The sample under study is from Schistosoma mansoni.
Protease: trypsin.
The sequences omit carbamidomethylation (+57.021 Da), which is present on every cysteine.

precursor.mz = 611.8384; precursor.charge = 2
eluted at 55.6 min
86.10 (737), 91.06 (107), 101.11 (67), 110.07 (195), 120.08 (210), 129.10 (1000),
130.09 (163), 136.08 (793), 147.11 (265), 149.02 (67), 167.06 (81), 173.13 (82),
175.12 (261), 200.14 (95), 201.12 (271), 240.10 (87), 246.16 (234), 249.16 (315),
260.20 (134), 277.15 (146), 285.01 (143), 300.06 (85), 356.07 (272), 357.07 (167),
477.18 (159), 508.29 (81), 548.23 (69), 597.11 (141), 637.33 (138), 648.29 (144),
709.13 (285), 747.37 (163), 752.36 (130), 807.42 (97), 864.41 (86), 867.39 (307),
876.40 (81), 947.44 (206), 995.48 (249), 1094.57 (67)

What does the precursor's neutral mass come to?
Multiplying (m/z − 1.00728) by 2 gives a neutral mass of 1221.662 Da.

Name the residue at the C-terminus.
K = lysine.

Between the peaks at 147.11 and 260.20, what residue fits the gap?
The difference is 113.09, which corresponds to leucine or isoleucine (L/I), residue mass 113.08.

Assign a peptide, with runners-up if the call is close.
- KSTVADDFVIK (confidence 0.99)

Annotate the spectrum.
imm. L/I = 86.10 | a1 = 101.11 | imm. F = 120.08 | y1-H2O = 129.10 | y1-NH3 = 130.09 | y1 = 147.11 | y2 = 260.20 | y7 = 807.42 | b8 = 864.41 | y10 = 1094.57

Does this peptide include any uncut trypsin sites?
1; cleavage was missed after K1.

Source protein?
Tegumental antigen (SmTAL10, G4VRC7), residues 32 to 42.